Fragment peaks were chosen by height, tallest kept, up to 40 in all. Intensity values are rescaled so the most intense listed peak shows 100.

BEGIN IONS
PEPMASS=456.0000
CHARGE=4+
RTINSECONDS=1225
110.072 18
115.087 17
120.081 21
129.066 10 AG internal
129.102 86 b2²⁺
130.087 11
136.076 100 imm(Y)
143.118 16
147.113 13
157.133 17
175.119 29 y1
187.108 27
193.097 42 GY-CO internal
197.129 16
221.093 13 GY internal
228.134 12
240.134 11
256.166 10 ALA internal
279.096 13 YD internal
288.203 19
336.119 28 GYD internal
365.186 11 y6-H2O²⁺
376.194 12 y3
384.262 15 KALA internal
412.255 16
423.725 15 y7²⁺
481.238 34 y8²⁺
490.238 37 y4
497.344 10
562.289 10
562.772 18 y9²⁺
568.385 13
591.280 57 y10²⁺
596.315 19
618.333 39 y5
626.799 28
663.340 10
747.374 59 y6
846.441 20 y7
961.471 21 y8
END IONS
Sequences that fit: {"KKALAAGGYDVEKNNSR": "high, 90%"}
Calculated monoisotopic mass: 1819.9541 Da; Mass error: +9.2 ppm; Explained intensity: 69%; Bond coverage: 10 of 16; From protein: Histone H1.5 (H1-5, P16401)

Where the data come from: Source species: Homo sapiens. Conditions of this sample: material: peripheral blood mononuclear cells; treatment: inflammatory stimulation plus dexamethasone; extract: nuclear proteins; method: Q Exactive LC-MS/MS. The experiment used HCD for fragmentation.